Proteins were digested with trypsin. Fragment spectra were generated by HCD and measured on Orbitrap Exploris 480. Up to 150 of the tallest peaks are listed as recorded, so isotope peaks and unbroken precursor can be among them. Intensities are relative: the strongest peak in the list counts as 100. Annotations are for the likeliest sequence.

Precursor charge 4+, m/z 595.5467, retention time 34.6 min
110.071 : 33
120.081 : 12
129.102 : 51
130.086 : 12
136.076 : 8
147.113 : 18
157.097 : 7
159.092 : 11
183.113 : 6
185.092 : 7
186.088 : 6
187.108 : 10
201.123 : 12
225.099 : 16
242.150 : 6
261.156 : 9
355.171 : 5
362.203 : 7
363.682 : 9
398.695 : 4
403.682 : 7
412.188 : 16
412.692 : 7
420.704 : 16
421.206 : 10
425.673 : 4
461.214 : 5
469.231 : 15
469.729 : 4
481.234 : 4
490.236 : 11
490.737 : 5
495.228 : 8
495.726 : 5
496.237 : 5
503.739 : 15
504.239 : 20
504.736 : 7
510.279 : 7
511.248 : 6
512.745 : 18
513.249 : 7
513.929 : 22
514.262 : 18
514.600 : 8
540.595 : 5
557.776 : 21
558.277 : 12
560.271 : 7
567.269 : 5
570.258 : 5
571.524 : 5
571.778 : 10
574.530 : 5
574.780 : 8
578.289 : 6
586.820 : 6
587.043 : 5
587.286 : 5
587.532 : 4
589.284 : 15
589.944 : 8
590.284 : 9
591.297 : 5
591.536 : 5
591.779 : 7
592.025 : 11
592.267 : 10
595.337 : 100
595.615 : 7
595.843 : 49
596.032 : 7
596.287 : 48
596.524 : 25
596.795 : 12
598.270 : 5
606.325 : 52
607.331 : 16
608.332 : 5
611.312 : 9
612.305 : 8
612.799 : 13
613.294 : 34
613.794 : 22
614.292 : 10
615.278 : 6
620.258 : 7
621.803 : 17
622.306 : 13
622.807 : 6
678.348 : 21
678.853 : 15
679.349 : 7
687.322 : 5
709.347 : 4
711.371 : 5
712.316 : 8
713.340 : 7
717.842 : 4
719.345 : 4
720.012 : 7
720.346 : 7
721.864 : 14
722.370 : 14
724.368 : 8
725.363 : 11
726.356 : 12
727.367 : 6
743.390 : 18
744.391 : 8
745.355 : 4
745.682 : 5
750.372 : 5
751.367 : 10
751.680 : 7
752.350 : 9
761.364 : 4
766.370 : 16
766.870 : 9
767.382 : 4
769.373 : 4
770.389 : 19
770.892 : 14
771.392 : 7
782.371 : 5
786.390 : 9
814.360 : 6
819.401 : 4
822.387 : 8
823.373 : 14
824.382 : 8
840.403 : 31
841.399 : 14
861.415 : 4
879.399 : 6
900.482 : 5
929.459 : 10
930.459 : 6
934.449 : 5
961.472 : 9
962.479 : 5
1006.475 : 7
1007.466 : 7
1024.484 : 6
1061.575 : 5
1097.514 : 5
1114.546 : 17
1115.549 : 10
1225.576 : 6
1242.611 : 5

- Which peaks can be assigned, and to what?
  {"147.113": "y1 +K", "261.156": "y2 +N", "362.203": "y3 +T", "606.325": "y5 +PF", "743.390": "y6 +H", "929.459": "y7 +W", "1114.546": "y9 +GQ", "557.776": "y9^2", "1242.611": "y10 +Q", "621.803": "y10^2", "678.348": "y11^2 +I", "721.864": "y12^2 +S", "770.389": "y13^2 +P", "513.929": "y13^3", "510.279": "b4", "726.356": "b6 +TD", "363.682": "b6^2", "840.403": "b7 +N", "420.704": "b7^2", "469.231": "b8^2 +P", "1024.484": "b9 +S", "512.745": "b9^2", "129.102": "y1-H2O", "130.086": "y1-NH3", "1097.514": "y9-NH3", "1225.576": "y10-NH3", "612.799": "y10-H2O^2", "613.294": "y10-NH3^2", "355.171": "b6-NH3^2", "822.387": "b7-H2O", "823.373": "b7-NH3", "412.188": "b7-NH3^2", "1006.475": "b9-H2O", "1007.466": "b9-NH3", "503.739": "b9-H2O^2", "504.239": "b9-NH3^2", "157.097": "int PS-CO", "183.113": "int SI-H2O", "185.092": "int PS", "186.088": "int QG", "201.123": "int SI", "242.150": "int IQ", "611.312": "int PSIQGQ", "110.071": "imm. H", "120.081": "imm. F", "159.092": "imm. W", "412.692": "b7-NH3^2+i", "421.206": "b7^2+i", "469.729": "b8^2+i", "504.736": "b9-NH3^2+i", "513.249": "b9^2+i", "514.262": "y13^3+i", "514.600": "y13^3+2i", "558.277": "y9^2+i", "607.331": "y5+i", "608.332": "y5+2i", "613.794": "y10-NH3^2+i", "614.292": "y10-NH3^2+2i", "622.306": "y10^2+i", "622.807": "y10^2+2i", "678.853": "y11^2+i", "679.349": "y11^2+2i", "722.370": "y12^2+i", "744.391": "y6+i", "770.892": "y13^2+i", "771.392": "y13^2+2i", "824.382": "b7-NH3+i", "841.399": "b7+i", "930.459": "y7+i", "1115.549": "y9+i"}

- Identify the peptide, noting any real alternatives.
  - KPFHTDNPSIQGQWHPFTNK, probability 99%

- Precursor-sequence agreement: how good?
  The error is +0.9 ppm relative to the theoretical m/z of 595.5462.